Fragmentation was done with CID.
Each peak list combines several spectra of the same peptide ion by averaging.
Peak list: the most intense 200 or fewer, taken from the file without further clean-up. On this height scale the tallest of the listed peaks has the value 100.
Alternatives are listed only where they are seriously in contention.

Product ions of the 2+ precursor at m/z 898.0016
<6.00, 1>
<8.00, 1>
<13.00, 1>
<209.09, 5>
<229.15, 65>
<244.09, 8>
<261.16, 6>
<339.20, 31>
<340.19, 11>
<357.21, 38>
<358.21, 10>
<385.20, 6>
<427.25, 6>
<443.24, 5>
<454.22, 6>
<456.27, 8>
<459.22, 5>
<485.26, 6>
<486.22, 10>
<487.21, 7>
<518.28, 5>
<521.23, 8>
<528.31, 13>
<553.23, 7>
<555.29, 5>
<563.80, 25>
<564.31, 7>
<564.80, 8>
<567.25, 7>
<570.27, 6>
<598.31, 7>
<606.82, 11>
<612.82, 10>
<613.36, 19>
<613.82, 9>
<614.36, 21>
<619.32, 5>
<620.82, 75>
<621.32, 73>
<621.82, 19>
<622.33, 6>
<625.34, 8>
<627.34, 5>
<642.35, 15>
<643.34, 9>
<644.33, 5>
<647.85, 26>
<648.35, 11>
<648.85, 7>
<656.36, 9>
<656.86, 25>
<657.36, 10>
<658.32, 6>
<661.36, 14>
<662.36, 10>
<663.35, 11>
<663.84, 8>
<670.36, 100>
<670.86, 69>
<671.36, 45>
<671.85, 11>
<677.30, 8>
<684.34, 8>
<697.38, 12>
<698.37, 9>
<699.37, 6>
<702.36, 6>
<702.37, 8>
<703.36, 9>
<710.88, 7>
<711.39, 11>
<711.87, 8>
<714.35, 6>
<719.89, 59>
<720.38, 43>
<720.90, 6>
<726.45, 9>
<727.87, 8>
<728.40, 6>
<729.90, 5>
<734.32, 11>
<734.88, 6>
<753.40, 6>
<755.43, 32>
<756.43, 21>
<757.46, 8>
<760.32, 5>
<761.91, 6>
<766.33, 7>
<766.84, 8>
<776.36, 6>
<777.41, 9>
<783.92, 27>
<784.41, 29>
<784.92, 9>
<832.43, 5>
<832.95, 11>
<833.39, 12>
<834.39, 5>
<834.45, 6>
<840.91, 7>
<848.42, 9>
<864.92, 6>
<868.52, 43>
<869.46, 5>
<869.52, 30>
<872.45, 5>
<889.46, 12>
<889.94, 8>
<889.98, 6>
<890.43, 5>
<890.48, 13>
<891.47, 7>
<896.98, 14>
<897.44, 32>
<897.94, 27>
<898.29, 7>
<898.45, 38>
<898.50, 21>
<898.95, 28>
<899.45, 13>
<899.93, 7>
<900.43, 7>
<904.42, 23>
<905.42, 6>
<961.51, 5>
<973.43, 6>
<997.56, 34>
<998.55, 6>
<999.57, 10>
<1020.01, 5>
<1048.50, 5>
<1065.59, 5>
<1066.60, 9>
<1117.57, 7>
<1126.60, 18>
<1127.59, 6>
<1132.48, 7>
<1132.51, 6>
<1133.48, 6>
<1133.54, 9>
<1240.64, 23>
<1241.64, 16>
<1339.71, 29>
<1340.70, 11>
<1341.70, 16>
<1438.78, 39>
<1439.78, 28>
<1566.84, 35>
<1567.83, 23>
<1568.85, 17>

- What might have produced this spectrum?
  KGQITNILEENVVQPL
Match confidence: 0.99

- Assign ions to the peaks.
  229.15: y2 | 244.09: int EN | 339.20: y3-H2O | 340.19: y3-NH3 | 357.21: y3 | 358.21: y3 iso1 | 427.25: b4 | 456.27: y4 | 485.26: int ILEE | 486.22: int LEEN | 528.31: b5 | 555.29: b10-NH3(2+) | 563.80: b10(2+) | 564.31: b10(2+) iso1 | 614.36: a6 | 620.82: b11(2+) | 621.32: b11(2+) iso1 | 621.82: b11(2+) iso2 | 622.33: b11(2+) iso3 | 642.35: b6 | 661.36: b12-H2O(2+) | 670.36: b12(2+) | 670.86: b12(2+) iso1 | 671.36: b12(2+) iso2 | 671.85: b12(2+) iso3 | 710.88: b13-H2O(2+) | 711.39: b13-NH3(2+) | 719.89: b13(2+) | 720.38: b13(2+) iso1 | 755.43: b7 | 756.43: b7 iso1 | 783.92: b14(2+) | 784.41: b14(2+) iso1 | 784.92: b14(2+) iso2 | 832.43: b15(2+) | 868.52: b8 | 869.52: b8 iso1 | 997.56: b9 | 998.55: b9 iso1 | 1126.60: b10 | 1127.59: b10 iso1 | 1240.64: b11 | 1241.64: b11 iso1 | 1339.71: b12 | 1340.70: b12 iso1 | 1341.70: b12 iso2 | 1438.78: b13 | 1439.78: b13 iso1 | 1566.84: b14 | 1567.83: b14 iso1 | 1568.85: b14 iso2